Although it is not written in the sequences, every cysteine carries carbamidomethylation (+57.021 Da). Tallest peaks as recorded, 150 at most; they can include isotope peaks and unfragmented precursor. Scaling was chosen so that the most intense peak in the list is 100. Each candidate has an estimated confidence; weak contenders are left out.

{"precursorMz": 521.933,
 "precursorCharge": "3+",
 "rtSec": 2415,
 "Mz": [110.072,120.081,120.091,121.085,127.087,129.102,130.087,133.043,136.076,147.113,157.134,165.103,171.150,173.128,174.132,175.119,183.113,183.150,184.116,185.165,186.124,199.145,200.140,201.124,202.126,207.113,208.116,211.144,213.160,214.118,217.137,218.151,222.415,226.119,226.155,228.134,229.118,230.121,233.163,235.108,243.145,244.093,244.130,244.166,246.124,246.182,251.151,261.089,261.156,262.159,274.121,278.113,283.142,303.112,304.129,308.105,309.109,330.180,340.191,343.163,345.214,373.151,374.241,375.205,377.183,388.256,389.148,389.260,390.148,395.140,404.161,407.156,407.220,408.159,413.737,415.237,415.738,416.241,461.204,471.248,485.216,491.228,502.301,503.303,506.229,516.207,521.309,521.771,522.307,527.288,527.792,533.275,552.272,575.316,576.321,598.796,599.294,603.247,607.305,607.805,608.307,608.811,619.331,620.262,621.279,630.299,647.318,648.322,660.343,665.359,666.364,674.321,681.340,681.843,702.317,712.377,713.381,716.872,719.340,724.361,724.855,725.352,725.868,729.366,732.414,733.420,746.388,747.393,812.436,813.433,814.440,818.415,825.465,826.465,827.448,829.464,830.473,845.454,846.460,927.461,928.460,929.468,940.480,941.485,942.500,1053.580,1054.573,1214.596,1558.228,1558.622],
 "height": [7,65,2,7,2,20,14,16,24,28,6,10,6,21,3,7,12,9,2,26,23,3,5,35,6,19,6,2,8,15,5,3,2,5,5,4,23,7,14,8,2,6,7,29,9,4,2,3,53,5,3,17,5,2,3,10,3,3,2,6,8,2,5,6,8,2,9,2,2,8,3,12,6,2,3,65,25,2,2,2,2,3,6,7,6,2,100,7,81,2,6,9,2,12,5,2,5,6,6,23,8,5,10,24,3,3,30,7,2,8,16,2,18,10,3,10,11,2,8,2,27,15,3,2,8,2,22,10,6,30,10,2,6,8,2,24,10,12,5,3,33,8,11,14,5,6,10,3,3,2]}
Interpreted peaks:
| m/z | ion |
|---|---|
| 147.11 | y1 |
| 244.17 | y2 |
| 345.21 | y3 |
| 533.28 | y5 |
| 647.32 | y6 |
| 746.39 | y7 |
| 845.45 | y8 |
| 214.12 | b2 |
| 377.18 | b3 |
| 491.23 | b4 |
| 620.26 | b5 |
| 719.34 | b6 |
| 129.10 | y1-H2O |
| 130.09 | y1-NH3 |
| 226.16 | y2-H2O |
| 729.37 | y7-NH3 |
| 827.45 | y8-H2O |
| 603.25 | b5-NH3 |
| 702.32 | b6-NH3 |
| 186.12 | a2 |
| 303.11 | internal NGM |
| 343.16 | internal NEV |
| 389.15 | internal YNE-H2O |
| 404.16 | internal NGMT |
| 407.16 | internal YNE |
| 136.08 | imm(Y) |
| 390.15 | internal YNE-H2O 13C |
| 408.16 | internal YNE 13C |
| 648.32 | y6 13C |
| 747.39 | y7 13C |
| 846.46 | y8 13C |
What it could be:
- NVYNEVVVNGMTPK (confidence 99%)
Molecular formula: C68H110N18O22S | Monoisotopic mass: 1562.7763 Da | Share of listed intensity explained: 22% | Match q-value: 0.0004 | Protein match: Saposin B-type domain-containing protein (PSYICH_LOCUS3014, A0A9P0G9Q4) | Residues: 77-90 | Measured neutral mass: 1562.777 Da | Order not shown by the fragments: N1-V2, G10-M11

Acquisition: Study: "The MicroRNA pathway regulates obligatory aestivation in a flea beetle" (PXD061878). Sample: Psylliodes chrysocephalus. Experimental condition: material: whole body, adult females (pool of 4). Proteins were cut into peptides with trypsin. How were the spectra acquired? On Q Exactive, using HCD.